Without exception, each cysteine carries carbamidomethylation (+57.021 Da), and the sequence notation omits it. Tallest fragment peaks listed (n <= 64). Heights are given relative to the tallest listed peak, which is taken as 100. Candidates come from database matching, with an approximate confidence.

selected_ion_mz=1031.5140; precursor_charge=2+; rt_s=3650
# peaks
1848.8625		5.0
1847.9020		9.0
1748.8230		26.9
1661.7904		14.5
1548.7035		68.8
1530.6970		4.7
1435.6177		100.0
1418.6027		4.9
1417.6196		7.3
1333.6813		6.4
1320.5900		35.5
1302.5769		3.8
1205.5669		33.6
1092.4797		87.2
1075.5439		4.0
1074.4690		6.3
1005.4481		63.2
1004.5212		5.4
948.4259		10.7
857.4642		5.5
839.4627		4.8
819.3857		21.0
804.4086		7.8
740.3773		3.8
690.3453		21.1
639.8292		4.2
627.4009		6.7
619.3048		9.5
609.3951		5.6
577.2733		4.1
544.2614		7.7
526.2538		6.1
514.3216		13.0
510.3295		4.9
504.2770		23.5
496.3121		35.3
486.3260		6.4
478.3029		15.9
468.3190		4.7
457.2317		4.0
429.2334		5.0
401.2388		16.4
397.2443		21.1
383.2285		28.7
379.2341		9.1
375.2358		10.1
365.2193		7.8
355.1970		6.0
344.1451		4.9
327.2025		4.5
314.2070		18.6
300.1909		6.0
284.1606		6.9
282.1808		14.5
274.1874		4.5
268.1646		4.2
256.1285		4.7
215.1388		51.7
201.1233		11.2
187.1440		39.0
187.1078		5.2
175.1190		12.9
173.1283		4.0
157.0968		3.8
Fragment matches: {"175.1190": "y1 +R", "274.1874": "y2 +V", "375.2358": "y3 +T", "504.2770": "y4 +E", "619.3048": "y5 +D", "690.3453": "y6 +A", "819.3857": "y7 +E", "948.4259": "y8 +E", "1005.4481": "y9 +G", "1092.4797": "y10 +S", "1205.5669": "y11 +L", "1320.5900": "y12 +D", "1435.6177": "y13 +D", "1548.7035": "y14 +I", "1661.7904": "y15 +L", "1748.8230": "y16 +S", "1847.9020": "y17 +V", "215.1388": "b2 +TI", "314.2070": "b3 +V", "401.2388": "b4 +S", "514.3216": "b5 +L", "857.4642": "b8 +IDD", "1074.4690": "y10-H2O", "1302.5769": "y12-H2O", "1417.6196": "y13-H2O", "1418.6027": "y13-NH3", "1530.6970": "y14-H2O", "383.2285": "b4-H2O", "496.3121": "b5-H2O", "609.3951": "b6-H2O", "187.1440": "a2", "486.3260": "a5", "173.1283": "internal SL-CO", "187.1078": "internal VS", "201.1233": "internal SL", "282.1808": "internal IVS-H2O", "300.1909": "internal IVS", "344.1451": "internal IDD", "429.2334": "internal SLID", "457.2317": "internal LIDD"}
Best candidate: TIVSLIDDLSGEEADETVR
Conf.: very strong, 99%
Next best: none in contention
Modified residues: none
Share of listed intensity explained: 84%
Bonds covered: 17 of 18
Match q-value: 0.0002
Protein: Lysyl tRNA synthetase-like protein (FRAAL5690, Q0RDZ4)
Species: Frankia alni

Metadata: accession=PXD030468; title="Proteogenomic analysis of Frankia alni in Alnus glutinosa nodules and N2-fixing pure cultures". Organism of origin: Frankia alni. Experimental condition: strain: ACN14a. Peptides were produced with trypsin as the protease. Spectra were acquired on Q Exactive HF.